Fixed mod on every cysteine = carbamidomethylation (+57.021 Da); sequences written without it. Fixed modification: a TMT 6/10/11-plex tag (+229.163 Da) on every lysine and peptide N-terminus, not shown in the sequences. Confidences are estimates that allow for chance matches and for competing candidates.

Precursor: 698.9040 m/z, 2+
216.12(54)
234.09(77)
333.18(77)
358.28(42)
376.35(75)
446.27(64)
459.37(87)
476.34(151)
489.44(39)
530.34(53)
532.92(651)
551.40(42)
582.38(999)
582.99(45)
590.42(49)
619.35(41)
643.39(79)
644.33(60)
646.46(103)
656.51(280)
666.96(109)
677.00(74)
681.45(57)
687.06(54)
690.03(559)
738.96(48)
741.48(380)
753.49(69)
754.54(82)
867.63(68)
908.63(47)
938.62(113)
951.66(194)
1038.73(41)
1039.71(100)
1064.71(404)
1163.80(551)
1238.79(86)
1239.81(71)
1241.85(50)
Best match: ASAGPQPLLVQS
Reliability: 90%
Close rivals: none close
Mods: only the fixed ones
Formula: C59[13C]4H106N15[15N]O19
Theoretical neutral mass: 1395.7925 Da
Error: +0.7 ppm
Bond coverage: 5 of 11
Precursor neutral mass: 1395.793 Da
Peptide ends: one end was not made by the enzyme
Fragment annotation: prec-H2O 2+ at 690.03, b(10) at 1163.80, b(9) at 1064.71, b(6) at 741.48, y(6) at 656.51, b(8) at 951.66, y(9) at 938.62, b(3) at 459.37, y(3) at 333.18, y(2) at 234.09, y(4) at 446.27, y(2)-H2O at 216.12

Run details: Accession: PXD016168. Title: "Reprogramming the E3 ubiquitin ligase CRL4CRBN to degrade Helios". The biological material was derived from Homo sapiens. Sample details: run type: fraction series; strain: Jurkat; material: cells; health: T-cell acute lymphoblastic leukemia cell line; time: 4 hours; tmt channels: vehicle (DMSO) x3, ALV1 1 µM, ALV2 1 µM; fraction: 12. The proteins were cleaved with trypsin. Recorded with CID fragmentation (instrument: Orbitrap Fusion Lumos). Low-resolution MS/MS; allow 0.5 m/z on fragment masses.